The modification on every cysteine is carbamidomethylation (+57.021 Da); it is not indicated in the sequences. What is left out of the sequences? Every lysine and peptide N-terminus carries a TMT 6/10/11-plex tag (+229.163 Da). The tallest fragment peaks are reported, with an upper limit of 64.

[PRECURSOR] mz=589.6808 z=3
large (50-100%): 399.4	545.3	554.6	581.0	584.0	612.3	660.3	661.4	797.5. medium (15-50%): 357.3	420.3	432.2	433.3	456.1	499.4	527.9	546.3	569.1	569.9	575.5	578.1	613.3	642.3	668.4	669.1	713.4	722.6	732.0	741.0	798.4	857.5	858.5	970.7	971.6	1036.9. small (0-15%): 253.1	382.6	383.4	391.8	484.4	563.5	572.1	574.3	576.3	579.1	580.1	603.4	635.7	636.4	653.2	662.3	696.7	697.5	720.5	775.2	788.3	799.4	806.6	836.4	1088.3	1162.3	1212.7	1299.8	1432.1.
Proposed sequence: VLGITSGIHDLGSLR (firm)
Modifications: only the fixed ones; Mass error: -2.7 ppm; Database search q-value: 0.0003; Protein's organism: Homo sapiens; Observed mass: 1766.021 Da
Fragment matches: y7^2 = 399.4 | b7-H2O^2 = 420.3 | y4 = 432.2 | y8^2 = 456.1 | y9^2 = 484.4 | b3 = 499.4 | y10^2 = 527.9 | y5 = 545.3 | y5 M+1 = 546.3 | b9^2 = 554.6 | parent-H2O^3 = 584.0 | y6 = 660.3 | b11^2 = 668.4 | b5 = 713.4 | y7 = 797.5 | y7 M+1 = 798.4 | b7 = 857.5 | b8 = 970.7

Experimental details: The origin of the sample is Homo sapiens. enzyme=trypsin. The instrument in this experiment was Orbitrap Fusion; ions were fragmented by CID. The fragment scans are low resolution (about ±0.5 m/z).